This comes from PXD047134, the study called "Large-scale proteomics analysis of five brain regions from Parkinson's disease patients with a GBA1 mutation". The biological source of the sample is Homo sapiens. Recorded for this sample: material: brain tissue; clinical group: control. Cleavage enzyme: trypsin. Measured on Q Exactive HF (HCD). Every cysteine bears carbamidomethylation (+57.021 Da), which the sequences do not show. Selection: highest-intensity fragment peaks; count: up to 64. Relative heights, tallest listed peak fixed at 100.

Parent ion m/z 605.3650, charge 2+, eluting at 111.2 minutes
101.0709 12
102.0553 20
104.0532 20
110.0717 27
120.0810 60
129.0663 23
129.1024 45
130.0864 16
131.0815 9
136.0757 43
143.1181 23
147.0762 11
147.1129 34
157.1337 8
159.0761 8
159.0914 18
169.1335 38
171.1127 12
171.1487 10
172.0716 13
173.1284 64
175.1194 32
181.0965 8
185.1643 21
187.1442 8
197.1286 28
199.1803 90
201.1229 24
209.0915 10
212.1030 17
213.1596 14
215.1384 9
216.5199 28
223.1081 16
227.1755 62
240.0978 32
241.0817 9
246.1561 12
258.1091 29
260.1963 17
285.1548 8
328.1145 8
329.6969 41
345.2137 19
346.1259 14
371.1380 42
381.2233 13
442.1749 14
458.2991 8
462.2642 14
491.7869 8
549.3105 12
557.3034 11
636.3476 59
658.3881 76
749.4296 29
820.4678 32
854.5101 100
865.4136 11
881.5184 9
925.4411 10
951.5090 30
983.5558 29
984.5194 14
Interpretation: LLEPVPVSVTR (confidence 99%)
Formula: C55H96N14O16; Precursor error: +2.1 ppm; From protein: Archaemetzincin-2 (AMZ2, Q86W34); Position in protein: 126-136; Observed mass: 1208.715 Da
Fragment assignments: immonium E = 102.0553, y1 = 175.1194, a2 = 199.1803, b2 = 227.1755, y6^2 = 329.6969, y4 = 462.2642, y6 = 658.3881, y8 = 854.5101, y9 = 983.5558
Probably co-isolated: EQMAISGGFIR (2+, m/z 604.81): b2 = 258.1091, y5 = 549.3105, y6 = 636.3476, y7 = 749.4296, y8 = 820.4678, y9 = 951.5090